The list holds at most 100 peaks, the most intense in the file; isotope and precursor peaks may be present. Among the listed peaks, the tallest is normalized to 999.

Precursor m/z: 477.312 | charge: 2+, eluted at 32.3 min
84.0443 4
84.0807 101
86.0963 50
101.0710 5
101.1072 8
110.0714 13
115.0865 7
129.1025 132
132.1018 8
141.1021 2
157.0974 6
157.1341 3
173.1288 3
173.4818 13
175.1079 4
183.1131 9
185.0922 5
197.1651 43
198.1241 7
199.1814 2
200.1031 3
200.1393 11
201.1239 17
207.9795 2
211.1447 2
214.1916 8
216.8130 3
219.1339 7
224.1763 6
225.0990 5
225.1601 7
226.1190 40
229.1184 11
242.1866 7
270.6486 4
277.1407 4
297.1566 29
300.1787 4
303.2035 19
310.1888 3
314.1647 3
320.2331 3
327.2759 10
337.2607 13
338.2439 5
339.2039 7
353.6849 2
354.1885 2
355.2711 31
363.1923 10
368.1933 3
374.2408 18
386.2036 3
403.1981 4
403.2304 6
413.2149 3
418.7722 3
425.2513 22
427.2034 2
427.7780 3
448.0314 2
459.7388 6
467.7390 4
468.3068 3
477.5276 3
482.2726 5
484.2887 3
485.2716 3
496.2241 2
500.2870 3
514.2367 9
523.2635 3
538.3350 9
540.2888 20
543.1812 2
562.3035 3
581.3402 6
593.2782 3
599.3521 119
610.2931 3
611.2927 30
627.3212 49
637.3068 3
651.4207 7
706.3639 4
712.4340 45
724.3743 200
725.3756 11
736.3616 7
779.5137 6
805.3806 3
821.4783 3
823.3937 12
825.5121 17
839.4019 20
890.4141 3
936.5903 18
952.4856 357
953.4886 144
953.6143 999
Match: KIIPQAKGV
Certainty: 90%
Elemental formula: C44H80N12O11; Monoisotopic mass: 952.6070 Da; Matched intensity: 51%; Cleavages seen: 6 of 8; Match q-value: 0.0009; Precursor neutral mass: 952.609 Da
Identified fragments: [(84.0443, "imm. Q-NH3"), (84.0807, "imm. K-NH3"), (86.0963, "imm. L/I"), (101.0710, "imm. Q"), (101.1072, "a_1"), (157.0974, "y_2-H2O"), (175.1079, "y_2"), (214.1916, "a_2"), (224.1763, "b_2-H2O"), (225.1601, "b_2-NH3"), (242.1866, "b_2"), (300.1787, "y_6^2"), (303.2035, "y_3"), (327.2759, "a_3"), (337.2607, "b_3-H2O"), (338.2439, "b_3-NH3"), (355.2711, "b_3"), (374.2408, "y_4"), (418.7722, "b_8^2"), (468.3068, "prec-H2O^2"), (485.2716, "y_5-NH3"), (599.3521, "y_6"), (651.4207, "b_6"), (712.4340, "y_7"), (779.5137, "b_7"), (953.6143, "prec")]

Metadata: This one is from Homo sapiens. Conditions of this sample: run type: fraction series; strain: SK-N-MC expressing HLA-A*02:01; material: cells; health: Ewing sarcoma; treatment: untreated; extract: HLA class I peptides (bb7.2 immunoprecipitation); fraction: 3. Protease digestion: not performed. Spectra from Orbitrap Fusion.